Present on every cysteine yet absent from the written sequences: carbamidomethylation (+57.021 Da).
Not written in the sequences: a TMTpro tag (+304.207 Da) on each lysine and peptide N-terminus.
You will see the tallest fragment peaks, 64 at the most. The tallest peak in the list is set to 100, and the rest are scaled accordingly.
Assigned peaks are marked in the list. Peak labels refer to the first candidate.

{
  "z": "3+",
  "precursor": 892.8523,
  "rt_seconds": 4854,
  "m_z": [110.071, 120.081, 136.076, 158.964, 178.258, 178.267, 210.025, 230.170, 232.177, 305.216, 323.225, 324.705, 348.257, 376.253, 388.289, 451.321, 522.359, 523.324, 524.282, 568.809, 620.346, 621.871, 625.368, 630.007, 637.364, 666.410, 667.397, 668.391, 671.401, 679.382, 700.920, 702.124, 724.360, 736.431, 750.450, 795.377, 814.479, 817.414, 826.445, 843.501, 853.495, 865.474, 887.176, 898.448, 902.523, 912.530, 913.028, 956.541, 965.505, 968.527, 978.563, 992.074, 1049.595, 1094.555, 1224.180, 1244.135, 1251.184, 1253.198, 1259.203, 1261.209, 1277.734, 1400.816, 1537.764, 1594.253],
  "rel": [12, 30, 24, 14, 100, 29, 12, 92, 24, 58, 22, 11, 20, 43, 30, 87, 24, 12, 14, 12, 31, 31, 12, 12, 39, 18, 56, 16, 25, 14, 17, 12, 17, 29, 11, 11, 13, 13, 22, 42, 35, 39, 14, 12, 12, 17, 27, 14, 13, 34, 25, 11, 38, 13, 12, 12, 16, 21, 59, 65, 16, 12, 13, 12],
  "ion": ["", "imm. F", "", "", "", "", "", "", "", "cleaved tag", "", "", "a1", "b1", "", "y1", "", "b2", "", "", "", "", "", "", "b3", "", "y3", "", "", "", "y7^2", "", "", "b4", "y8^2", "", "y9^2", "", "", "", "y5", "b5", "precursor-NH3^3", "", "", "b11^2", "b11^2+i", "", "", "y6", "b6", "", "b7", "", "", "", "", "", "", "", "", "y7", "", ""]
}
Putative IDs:
- AFNVELAQVKDSVSEK, 0.99
Modified residues: only the fixed ones; Elemental formula: C101[13C]21H201N23[15N]6O36; Explained intensity: 40%; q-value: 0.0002; Taxon: Mus musculus; Neutral mass: 2675.535 Da; Order taken from the database: S12-V13, S14-E15

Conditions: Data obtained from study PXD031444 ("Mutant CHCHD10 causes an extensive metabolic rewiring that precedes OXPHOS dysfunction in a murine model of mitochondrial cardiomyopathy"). The sample comes from Mus musculus. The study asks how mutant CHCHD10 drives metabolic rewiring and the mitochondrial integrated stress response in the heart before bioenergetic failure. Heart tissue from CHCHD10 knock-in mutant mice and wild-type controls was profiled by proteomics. Recorded for this sample: material: heart. Digestion was done with trypsin. Measured on Orbitrap Fusion Lumos (HCD).